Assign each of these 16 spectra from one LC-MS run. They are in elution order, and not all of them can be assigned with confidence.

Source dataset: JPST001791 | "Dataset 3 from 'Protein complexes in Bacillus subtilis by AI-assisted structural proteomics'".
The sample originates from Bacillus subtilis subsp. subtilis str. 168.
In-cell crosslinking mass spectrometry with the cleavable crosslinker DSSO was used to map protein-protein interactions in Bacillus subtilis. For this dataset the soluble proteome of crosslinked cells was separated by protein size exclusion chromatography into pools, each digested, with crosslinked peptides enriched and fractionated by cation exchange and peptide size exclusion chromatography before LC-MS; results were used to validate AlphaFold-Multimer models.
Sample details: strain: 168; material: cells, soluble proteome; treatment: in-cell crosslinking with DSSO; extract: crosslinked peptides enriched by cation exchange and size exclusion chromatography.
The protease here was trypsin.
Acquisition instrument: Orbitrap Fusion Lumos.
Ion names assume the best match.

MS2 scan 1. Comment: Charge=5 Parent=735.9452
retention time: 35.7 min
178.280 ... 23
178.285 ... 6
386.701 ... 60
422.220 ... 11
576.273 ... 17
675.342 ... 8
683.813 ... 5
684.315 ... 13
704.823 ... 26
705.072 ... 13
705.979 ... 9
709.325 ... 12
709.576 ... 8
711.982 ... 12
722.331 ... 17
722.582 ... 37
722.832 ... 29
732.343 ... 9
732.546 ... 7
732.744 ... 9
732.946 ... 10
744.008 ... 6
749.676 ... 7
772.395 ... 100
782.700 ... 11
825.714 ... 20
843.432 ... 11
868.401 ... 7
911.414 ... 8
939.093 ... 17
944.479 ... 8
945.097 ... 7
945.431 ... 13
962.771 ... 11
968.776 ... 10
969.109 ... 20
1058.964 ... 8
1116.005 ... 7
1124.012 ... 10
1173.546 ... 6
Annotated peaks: y7^2 at 386.70, y8^2 at 422.22, y5 at 576.27, y6 at 675.34, b18^3 at 711.98, precursor-H2O^5 at 732.34, precursor-NH3^5 at 732.55, precursor-NH3^5+i at 732.74, precursor-NH3^5+2i at 732.95, b19^3 at 749.68, y7 at 772.40, b20^3 at 782.70, b21^3 at 825.71, y8 at 843.43, b22^3 at 868.40, b23^3 at 911.41, y9 at 944.48, b24^3 at 945.10, b24^3+i at 945.43, b25^3 at 968.78, b25^3+i at 969.11, b18-NH3^2 at 1058.96, b19^2 at 1124.01, b20^2 at 1173.55
Shortlist: {"ISLDKDENEIEHHNEENSLVEQETAPVGQESR": "highly likely"}
Modifications: none
Calculated monoisotopic mass: 3674.6932 Da
Organism: Bacillus subtilis
Precursor neutral mass: 3674.690 Da

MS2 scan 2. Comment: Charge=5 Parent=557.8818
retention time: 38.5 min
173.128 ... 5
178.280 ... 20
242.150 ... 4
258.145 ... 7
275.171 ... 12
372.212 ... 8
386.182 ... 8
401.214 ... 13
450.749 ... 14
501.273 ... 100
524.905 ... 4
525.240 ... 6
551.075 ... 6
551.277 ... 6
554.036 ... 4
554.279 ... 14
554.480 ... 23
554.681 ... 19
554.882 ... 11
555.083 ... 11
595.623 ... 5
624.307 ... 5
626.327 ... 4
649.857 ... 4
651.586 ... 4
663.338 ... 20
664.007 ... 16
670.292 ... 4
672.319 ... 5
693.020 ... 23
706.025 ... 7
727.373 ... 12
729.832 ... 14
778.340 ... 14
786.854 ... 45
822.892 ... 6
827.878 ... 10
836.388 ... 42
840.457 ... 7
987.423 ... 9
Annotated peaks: y2-NH3 at 258.15, y2 at 275.17, y10^3 at 372.21, b3 at 386.18, y7^2 at 401.21, y8^2 at 450.75, y9^2 at 501.27, b13^3 at 524.91, b13^3+i at 525.24, precursor-H2O^5 at 554.28, precursor-NH3^5 at 554.48, precursor-NH3^5+i at 554.68, precursor-NH3^5+2i at 554.88, precursor-NH3^5+3i at 555.08, b15^3 at 595.62, b11^2 at 672.32, b12^2 at 729.83, b13-NH3^2 at 778.34, b13^2 at 786.85, b14-NH3^2 at 827.88, b14^2 at 836.39, b8 at 987.42
Shortlist: {"TFHPDM(+15.99)EIKVEDNVLTVARPSDQK": "highly likely"}
Modifications: oxidation on M6
Calculated monoisotopic mass: 2784.3752 Da
Organism: Bacillus subtilis
Precursor neutral mass: 2784.373 Da

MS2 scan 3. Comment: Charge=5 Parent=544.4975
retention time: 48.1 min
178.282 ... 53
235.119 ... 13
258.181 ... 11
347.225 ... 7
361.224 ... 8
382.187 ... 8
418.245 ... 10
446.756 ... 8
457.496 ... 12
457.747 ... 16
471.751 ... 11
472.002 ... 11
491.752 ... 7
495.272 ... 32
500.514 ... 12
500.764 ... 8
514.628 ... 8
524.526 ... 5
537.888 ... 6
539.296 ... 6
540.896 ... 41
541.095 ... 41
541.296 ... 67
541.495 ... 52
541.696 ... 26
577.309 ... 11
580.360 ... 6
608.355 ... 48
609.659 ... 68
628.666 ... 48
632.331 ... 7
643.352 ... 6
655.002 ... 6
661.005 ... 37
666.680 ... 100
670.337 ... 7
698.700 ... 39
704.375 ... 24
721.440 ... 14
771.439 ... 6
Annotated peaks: b2 at 235.12, b6^2 at 361.22, b3 at 382.19, b7^2 at 418.25, b8^2 at 446.76, b4 at 495.27, y14^3 at 539.30, precursor-H2O^5 at 540.90, precursor-NH3^5 at 541.10, precursor-NH3^5+i at 541.30, precursor-NH3^5+2i at 541.50, precursor-NH3^5+3i at 541.70, y15^3 at 577.31, a5 at 580.36, b5 at 608.36, y16^3 at 609.66, y17^3 at 628.67, y18^3 at 666.68, y6 at 704.38, b6 at 721.44
Shortlist: {"PHFLILNGPNVNRLGSREPEVFGR": "highly likely"}
Modifications: none
Calculated monoisotopic mass: 2717.4514 Da
Organism: Bacillus subtilis
Precursor neutral mass: 2717.451 Da

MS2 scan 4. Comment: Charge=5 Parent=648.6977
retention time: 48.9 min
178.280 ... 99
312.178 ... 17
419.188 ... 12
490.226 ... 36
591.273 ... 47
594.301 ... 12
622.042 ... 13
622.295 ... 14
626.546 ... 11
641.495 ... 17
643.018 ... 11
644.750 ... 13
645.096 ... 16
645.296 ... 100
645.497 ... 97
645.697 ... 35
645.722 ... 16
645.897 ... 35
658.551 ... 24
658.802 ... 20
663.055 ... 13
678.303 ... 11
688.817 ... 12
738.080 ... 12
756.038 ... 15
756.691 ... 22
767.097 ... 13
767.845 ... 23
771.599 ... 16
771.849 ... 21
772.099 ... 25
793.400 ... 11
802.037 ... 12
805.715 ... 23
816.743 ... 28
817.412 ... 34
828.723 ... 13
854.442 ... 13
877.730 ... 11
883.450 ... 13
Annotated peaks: y3 at 419.19, y4 at 490.23, y5 at 591.27, b11^2 at 594.30, precursor-H2O^5 at 645.10, precursor-NH3^5 at 645.30, precursor-NH3^5+i at 645.50, precursor-NH3^5+2i at 645.70, precursor-NH3^5+3i at 645.90, b19^3 at 756.69, b20^3 at 805.72
Shortlist: {"GVMVEHHALVNLC[+71.0371]FWHHDAFSM[+15.9949]TAEDR": "about even", "GVM[+15.9949]VEHHALVNLC[+71.0371]FWHHDAFSMTAEDR": "less likely"}
Precursor neutral mass: 3238.452 Da

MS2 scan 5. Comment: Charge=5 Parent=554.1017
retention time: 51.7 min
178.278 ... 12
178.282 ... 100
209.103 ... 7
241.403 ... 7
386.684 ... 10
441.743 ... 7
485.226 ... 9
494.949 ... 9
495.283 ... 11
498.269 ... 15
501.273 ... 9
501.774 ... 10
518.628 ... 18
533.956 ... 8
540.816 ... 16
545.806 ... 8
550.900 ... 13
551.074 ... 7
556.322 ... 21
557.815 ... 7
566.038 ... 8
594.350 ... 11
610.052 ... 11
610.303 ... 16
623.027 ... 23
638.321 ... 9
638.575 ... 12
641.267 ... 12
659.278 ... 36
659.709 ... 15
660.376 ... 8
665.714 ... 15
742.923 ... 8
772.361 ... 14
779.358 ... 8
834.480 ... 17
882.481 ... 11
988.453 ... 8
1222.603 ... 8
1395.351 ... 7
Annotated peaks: b7^2 at 386.68, y8^2 at 441.74, b9-H2O^2 at 485.23, y13^3 at 494.95, y13^3+i at 495.28, y14^3 at 518.63, y15^3 at 556.32, y10-H2O^2 at 557.82, y17^3 at 623.03, b6-H2O at 641.27, b6 at 659.28, y18^3 at 665.71, b7 at 772.36, y8 at 882.48
Shortlist: {"HFSASEIQSLIAPRPHLSLVGVHDR": "highly likely"}
Modifications: none
Calculated monoisotopic mass: 2765.4725 Da
Organism: Bacillus subtilis
Precursor neutral mass: 2765.472 Da

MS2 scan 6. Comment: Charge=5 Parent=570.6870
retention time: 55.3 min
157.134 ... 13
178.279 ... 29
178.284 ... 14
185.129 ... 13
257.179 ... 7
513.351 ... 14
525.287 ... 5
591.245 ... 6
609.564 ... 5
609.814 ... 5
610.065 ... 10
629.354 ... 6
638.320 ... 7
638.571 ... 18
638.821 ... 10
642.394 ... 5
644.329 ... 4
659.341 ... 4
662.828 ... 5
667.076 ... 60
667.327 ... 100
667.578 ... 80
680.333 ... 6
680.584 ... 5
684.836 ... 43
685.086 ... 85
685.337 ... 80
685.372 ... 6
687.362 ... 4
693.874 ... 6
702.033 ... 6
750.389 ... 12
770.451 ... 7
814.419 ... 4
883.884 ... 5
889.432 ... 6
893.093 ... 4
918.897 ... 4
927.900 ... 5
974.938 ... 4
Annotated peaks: a2 at 157.13, b2 at 185.13, y4^2 at 257.18, y4 at 513.35, y10^2 at 629.35, y5 at 642.39, y11^2 at 693.87, y19^3 at 750.39, y6 at 770.45, b15^2 at 883.88, b17-H2O^2 at 974.94
Shortlist: {"IADDWFGHEVGHVEC[+71.0371]ISLQEPIKR": "highly likely"}
Organism: Bacillus subtilis
Precursor neutral mass: 2848.399 Da

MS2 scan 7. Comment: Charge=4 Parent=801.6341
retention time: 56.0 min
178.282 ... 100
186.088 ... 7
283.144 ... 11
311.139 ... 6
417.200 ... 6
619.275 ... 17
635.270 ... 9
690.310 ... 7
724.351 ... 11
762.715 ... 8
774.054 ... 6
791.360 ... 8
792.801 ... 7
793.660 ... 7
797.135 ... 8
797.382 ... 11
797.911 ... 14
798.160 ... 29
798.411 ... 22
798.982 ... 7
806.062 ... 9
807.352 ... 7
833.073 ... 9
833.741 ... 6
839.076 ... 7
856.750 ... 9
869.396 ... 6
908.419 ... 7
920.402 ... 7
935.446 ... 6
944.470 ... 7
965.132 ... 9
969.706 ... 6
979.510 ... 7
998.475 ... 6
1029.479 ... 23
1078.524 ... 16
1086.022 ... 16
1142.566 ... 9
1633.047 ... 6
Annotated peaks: a2 at 283.14, b2 at 311.14, int(AAHH) at 417.20, y5 at 619.28, y6 at 690.31, b18^3 at 724.35, y7 at 791.36, precursor-H2O^4 at 797.14, precursor-NH3^4 at 797.38, b15^2 at 908.42, y8 at 920.40, y16^2 at 944.47, y25^3 at 965.13, b17^2 at 1029.48, b18^2 at 1086.02, b19^2 at 1142.57
Shortlist: {"FYAAHHPFTM(+15.99)PVREDLELIETAPEDMK": "highly likely"}
Modifications: oxidation on M10
Calculated monoisotopic mass: 3202.5104 Da
Organism: Bacillus subtilis
Precursor neutral mass: 3202.507 Da

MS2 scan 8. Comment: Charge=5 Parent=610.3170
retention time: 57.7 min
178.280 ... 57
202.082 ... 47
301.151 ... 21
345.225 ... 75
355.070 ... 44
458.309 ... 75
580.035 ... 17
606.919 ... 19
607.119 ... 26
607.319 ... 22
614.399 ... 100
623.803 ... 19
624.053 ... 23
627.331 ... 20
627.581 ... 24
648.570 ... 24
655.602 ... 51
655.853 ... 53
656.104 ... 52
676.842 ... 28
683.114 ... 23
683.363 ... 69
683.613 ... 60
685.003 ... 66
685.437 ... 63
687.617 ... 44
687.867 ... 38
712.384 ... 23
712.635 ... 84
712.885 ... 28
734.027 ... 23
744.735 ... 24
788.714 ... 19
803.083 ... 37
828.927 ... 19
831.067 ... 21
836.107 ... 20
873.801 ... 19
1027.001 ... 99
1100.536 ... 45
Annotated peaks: y3 at 345.23, y4 at 458.31, y6 at 614.40, b19^3 at 685.00, y7 at 685.44, b20^3 at 734.03, b23^3 at 831.07, b19^2 at 1027.00, b20^2 at 1100.54
Shortlist: {"TMGIHHITAIVGHPQENTDFYAGVLGLR": "highly likely"}
Modifications: none
Calculated monoisotopic mass: 3046.5447 Da
Organism: Bacillus subtilis
Precursor neutral mass: 3046.549 Da

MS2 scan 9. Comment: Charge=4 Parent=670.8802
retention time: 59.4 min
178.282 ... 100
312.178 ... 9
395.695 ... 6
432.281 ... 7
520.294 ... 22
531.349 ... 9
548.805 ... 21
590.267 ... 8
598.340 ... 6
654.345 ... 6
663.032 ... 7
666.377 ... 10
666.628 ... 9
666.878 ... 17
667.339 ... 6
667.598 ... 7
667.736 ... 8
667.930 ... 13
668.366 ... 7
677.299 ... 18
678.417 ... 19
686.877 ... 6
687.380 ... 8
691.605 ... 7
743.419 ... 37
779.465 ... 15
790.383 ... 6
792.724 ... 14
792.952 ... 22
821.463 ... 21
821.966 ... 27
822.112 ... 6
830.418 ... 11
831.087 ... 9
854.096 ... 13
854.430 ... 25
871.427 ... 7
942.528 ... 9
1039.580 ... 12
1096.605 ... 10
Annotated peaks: y4 at 432.28, y9^2 at 520.29, y5 at 531.35, y10^2 at 548.81, y11^2 at 598.34, precursor-H2O^4 at 666.38, precursor-NH3^4 at 666.63, precursor-NH3^4+i at 666.88, b18^3 at 668.37, y6 at 678.42, b12^2 at 686.88, b12^2+i at 687.38, b13^2 at 743.42, y7 at 779.47, b14^2 at 792.95, b15^2 at 821.46, b15^2+i at 821.97, y8 at 942.53, y9 at 1039.58, y10 at 1096.61
Shortlist: {"IKQEYGVETKPVIVGPYTFVTLAK": "highly likely"}
Modifications: none
Calculated monoisotopic mass: 2679.4887 Da
Organism: Bacillus subtilis
Precursor neutral mass: 2679.492 Da

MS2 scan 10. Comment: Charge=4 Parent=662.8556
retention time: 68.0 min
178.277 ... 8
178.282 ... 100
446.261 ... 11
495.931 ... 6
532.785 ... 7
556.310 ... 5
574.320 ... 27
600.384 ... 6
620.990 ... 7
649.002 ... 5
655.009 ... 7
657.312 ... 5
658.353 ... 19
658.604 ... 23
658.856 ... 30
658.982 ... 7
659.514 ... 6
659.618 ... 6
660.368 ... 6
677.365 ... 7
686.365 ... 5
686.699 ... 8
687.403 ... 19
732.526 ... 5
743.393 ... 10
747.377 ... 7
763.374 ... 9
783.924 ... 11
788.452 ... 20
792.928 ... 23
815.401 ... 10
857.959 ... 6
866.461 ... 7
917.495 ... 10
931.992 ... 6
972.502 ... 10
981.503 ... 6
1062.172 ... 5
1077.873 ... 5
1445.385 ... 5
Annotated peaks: y4 at 446.26, b13^3 at 495.93, y9^2 at 532.79, y5-H2O at 556.31, y5 at 574.32, b16^3 at 620.99, precursor-H2O^4 at 658.35, precursor-NH3^4 at 658.60, precursor-NH3^4+i at 658.86, y6 at 687.40, b13^2 at 743.39, b14-H2O^2 at 783.92, y7 at 788.45, b14^2 at 792.93, b15^2 at 866.46, y8 at 917.50, b17-H2O^2 at 972.50, b17^2 at 981.50
Shortlist: {"ETVLKEELSKQEAVFETLQAEVK": "highly likely"}
Modifications: none
Calculated monoisotopic mass: 2647.3956 Da
Organism: Bacillus subtilis
Precursor neutral mass: 2647.393 Da

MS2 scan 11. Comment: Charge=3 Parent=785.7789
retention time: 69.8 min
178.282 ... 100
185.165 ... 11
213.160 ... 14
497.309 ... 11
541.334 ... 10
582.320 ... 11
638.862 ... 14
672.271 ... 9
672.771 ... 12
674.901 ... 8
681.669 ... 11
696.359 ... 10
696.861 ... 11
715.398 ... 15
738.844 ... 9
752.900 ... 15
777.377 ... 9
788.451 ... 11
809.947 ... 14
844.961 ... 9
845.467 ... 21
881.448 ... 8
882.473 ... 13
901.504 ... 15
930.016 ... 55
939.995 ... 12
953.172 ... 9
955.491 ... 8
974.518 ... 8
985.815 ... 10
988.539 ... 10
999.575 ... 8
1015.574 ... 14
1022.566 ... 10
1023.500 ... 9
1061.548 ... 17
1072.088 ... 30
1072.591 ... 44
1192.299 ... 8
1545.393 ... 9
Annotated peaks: a2 at 185.17, b2 at 213.16, b5 at 497.31, y13^2 at 696.36, y13^2+i at 696.86, y14^2 at 752.90, y16^2 at 844.96, y17^2 at 901.50, y18^2 at 930.02, y9 at 988.54, y21^2 at 1072.09, y21^2+i at 1072.59
Shortlist: {"VLNGLGIAIISTSQGVLTDKEAR": "highly likely"}
Modifications: none
Calculated monoisotopic mass: 2354.3169 Da
Organism: Bacillus subtilis
Precursor neutral mass: 2354.315 Da

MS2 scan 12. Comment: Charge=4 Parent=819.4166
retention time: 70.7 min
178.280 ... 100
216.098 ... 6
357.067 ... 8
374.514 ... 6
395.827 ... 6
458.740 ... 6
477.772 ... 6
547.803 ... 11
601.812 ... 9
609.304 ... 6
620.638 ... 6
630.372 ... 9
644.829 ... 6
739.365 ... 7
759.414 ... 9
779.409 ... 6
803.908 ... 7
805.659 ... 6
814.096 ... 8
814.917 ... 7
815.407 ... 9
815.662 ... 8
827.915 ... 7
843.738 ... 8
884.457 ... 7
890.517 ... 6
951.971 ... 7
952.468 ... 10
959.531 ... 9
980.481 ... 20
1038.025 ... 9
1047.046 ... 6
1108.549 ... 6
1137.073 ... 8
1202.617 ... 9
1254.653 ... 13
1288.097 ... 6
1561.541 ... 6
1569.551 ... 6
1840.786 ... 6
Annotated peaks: b10^2 at 601.81, b5 at 630.37, b6 at 759.41, precursor-H2O^4 at 814.92, y17^2 at 951.97, y17^2+i at 952.47, b8 at 959.53, y18^2 at 980.48, b10 at 1202.62, y12 at 1254.65
Shortlist: {"RNLFVESLNEIGLSC[+71.0371]HHPGGAFYAFPSIK": "highly likely"}
Organism: Bacillus subtilis
Precursor neutral mass: 3273.637 Da

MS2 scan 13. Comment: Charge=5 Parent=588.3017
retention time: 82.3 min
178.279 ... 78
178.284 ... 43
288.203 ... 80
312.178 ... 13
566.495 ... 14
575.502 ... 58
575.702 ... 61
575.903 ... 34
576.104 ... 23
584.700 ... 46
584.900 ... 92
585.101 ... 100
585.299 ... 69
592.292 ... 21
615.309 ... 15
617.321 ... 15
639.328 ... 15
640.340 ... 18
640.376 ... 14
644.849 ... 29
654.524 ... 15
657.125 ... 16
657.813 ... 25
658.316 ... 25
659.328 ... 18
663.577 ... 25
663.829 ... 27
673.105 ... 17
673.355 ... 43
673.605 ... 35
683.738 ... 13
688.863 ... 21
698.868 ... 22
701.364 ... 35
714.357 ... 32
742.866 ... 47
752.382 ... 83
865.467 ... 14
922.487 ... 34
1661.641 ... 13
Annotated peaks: y2 at 288.20, precursor-CH4SO^5 at 575.50, precursor-CH4SO^5+i at 575.70, precursor-CH4SO^5+2i at 575.90, precursor-CH4SO^5+3i at 576.10, precursor-H2O^5 at 584.70, precursor-NH3^5 at 584.90, precursor-NH3^5+i at 585.10, precursor-NH3^5+2i at 585.30, y5 at 615.31, y11^2 at 639.33, y12^2 at 688.86
Shortlist: {"M(+15.99)TDQHLEDLIVHIVTPLVDHPDDIR": "about even"}
Precursor neutral mass: 2936.472 Da

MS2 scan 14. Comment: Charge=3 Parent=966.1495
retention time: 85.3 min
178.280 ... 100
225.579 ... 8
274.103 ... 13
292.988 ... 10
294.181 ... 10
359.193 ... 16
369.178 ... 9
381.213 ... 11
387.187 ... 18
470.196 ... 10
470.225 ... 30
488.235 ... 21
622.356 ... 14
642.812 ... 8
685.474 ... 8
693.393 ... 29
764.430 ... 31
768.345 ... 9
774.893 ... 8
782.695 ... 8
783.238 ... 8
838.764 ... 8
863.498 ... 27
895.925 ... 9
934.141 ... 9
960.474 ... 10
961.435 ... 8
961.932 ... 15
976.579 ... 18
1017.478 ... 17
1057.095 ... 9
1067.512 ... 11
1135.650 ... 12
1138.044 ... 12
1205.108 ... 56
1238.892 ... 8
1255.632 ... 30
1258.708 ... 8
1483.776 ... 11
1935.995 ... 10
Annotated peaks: b3 at 274.10, y2 at 294.18, a4 at 359.19, b4-H2O at 369.18, y3 at 381.21, b4 at 387.19, b5-H2O at 470.23, b5 at 488.24, y6 at 622.36, y7 at 693.39, y8 at 764.43, y9 at 863.50, precursor-NH3^3 at 960.47, y10 at 976.58, b20^2 at 1017.48, b23^2 at 1138.04, y24^2 at 1205.11, y25^2 at 1255.63, y15 at 1483.78
Shortlist: {"ESGITPDFTAGHSLGEYSALVAAGALSFK": "highly likely"}
Modifications: none
Calculated monoisotopic mass: 2895.4291 Da
Organism: Bacillus subtilis
Precursor neutral mass: 2895.427 Da

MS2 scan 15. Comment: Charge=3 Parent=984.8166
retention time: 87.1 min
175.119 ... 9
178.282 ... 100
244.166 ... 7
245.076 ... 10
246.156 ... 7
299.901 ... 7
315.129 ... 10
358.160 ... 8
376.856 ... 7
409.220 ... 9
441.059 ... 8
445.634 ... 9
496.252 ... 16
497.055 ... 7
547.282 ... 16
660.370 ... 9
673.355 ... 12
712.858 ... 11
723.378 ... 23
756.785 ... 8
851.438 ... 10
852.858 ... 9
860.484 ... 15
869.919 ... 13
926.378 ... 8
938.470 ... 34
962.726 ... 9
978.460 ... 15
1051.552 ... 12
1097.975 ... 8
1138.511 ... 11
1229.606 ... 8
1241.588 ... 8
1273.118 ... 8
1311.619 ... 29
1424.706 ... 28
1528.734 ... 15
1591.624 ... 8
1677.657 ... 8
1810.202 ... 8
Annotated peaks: y1 at 175.12, b2 at 245.08, y2 at 246.16, int(AQD) at 315.13, b3 at 358.16, y3 at 409.22, y4 at 496.25, b12^2 at 712.86, y7 at 723.38, y8 at 851.44, b15^2 at 869.92, y9 at 938.47, y10 at 1051.55, b11 at 1311.62, b12 at 1424.71, y14 at 1528.73
Shortlist: {"DEIIEEFHNIAIAQDYISQGGLSYAR": "almost certain"}
Modifications: none
Calculated monoisotopic mass: 2951.4301 Da
Organism: Bacillus subtilis
Precursor neutral mass: 2951.428 Da

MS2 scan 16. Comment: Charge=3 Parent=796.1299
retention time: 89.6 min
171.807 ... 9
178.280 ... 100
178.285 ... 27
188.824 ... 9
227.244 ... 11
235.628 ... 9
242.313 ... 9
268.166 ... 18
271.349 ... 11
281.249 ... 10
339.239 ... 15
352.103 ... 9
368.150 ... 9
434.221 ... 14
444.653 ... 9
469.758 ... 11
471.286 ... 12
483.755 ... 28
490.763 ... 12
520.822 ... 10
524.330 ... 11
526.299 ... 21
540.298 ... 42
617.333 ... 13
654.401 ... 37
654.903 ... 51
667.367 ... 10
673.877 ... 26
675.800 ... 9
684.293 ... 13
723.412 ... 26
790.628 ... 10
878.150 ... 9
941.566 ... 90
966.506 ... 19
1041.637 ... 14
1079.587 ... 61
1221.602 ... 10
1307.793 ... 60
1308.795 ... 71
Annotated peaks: int(LPG) at 268.17, b7^2 at 434.22, y8^2 at 471.29, b8^2 at 483.76, y9^2 at 520.82, b9^2 at 540.30, b11^2 at 617.33, y12^2 at 654.40, y12^2+i at 654.90, b12^2 at 673.88, b13^2 at 723.41, y8 at 941.57, b8 at 966.51, b9 at 1079.59, y12 at 1307.79, y12+i at 1308.80
Shortlist: {"HKPDFIEVLPGIVPTLIQEIK": "highly likely"}
Modifications: none
Calculated monoisotopic mass: 2385.3672 Da
Precursor neutral mass: 2385.368 Da